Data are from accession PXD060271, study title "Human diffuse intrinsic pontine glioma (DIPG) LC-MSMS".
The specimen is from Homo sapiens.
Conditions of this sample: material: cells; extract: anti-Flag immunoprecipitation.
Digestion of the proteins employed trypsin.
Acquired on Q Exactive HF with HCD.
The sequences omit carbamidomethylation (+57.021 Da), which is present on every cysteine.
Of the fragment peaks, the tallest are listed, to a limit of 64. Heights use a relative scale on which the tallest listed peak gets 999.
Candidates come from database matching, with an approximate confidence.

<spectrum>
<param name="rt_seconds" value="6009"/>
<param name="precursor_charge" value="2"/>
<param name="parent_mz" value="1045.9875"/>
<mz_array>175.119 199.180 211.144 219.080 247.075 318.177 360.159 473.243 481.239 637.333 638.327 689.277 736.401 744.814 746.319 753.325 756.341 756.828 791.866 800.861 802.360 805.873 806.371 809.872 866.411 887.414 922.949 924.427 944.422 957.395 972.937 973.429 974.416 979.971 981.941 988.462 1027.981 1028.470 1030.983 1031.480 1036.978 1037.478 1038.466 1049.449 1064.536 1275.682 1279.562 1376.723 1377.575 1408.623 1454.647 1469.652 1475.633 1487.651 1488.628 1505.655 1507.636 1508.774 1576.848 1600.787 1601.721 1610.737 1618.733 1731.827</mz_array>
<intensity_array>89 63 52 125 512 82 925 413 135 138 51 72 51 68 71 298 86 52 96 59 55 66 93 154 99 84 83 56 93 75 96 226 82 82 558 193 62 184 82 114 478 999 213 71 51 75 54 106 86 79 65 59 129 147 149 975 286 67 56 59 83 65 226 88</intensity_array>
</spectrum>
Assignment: unassigned